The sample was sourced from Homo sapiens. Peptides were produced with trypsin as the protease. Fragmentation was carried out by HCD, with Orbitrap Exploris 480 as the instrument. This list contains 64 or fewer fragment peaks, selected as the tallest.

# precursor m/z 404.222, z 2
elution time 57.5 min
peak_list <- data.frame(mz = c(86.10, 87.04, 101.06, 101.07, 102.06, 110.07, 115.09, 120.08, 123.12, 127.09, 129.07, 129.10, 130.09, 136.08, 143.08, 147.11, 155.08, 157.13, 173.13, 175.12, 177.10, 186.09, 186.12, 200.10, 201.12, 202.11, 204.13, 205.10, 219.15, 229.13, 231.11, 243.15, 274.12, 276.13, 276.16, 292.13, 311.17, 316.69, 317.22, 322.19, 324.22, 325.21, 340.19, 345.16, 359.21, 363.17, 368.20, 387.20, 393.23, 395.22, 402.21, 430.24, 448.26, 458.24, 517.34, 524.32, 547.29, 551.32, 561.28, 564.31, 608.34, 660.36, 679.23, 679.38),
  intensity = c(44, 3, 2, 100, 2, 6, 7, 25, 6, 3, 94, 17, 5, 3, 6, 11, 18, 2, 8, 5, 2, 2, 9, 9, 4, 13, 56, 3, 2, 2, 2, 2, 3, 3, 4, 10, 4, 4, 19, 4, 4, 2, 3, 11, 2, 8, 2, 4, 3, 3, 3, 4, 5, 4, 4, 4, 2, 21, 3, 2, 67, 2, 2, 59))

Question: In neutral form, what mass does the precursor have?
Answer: 806.429 Da, the result of (m/z minus 1.00728) times 2.

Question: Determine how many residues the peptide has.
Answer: Residue count: 9.

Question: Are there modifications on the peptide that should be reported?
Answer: Negative.

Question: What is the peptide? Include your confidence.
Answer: GAAGFSIGK
Est. probability: 99%
Next best: nothing close

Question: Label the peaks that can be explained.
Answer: 147.11 y1 +K, 204.13 y2 +G, 317.22 y3 +I, 551.32 y5 +FS, 276.16 y5++, 608.34 y6 +G, 679.38 y7 +A, 340.19 y7++, 129.07 b2 +GA, 200.10 b3 +A, 129.10 y1-H2O, 130.09 y1-NH3, 186.12 y2-H2O, 101.07 a2, 395.22 prec-H2O++, 115.09 int AA-CO, 143.08 int AA, 173.13 int SI-CO, 177.10 int GF-CO, 201.12 int SI, 205.10 int GF, 274.12 int GFS-H2O, 276.13 int AGF, 292.13 int GFS, 363.17 int AGFS, 86.10 imm L/I, 120.08 imm F

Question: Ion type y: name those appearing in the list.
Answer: y1, y2, y3, y5, y6 and y7.

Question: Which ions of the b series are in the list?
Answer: b2 and b3.